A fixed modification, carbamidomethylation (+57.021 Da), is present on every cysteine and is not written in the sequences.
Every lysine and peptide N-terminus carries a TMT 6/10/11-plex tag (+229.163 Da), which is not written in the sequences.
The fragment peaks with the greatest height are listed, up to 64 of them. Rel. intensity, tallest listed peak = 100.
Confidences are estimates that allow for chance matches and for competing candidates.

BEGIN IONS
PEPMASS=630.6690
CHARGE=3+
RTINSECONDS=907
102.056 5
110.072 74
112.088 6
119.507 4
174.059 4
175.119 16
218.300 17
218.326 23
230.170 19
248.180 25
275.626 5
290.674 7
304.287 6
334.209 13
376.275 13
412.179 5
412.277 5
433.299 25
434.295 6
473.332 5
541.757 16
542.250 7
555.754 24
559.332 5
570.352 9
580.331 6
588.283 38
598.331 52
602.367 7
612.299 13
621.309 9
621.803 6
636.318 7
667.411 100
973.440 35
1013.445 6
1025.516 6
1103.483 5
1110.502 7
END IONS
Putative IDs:
#1 NEDPSSNHLPHGK: very strong
Modifications: only the fixed ones
Formula: C75[13C]8H130N22[15N]2O26
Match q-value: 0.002
Observed mass: 1888.985 Da
Annotated peaks:
- 376.275: y1
- 433.299: y2
- 570.352: y3
- 667.411: y4
- 334.209: y4++
- 588.283: b3
- 973.440: b7
- 1110.502: b8
- 555.754: b8++
- 612.299: b9++
- 102.056: immonium E
- 110.072: immonium H
- 230.170: intact tag

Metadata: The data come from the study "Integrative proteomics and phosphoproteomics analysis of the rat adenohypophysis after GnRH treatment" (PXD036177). Biological source: Rattus norvegicus. The sample: material: adenohypophysis; multiplexed conditions: negative control and GnRH (gonadorelin) treated. The protease used was trypsin. Mass spectrometer: Q Exactive HF. Fragmentation method: HCD.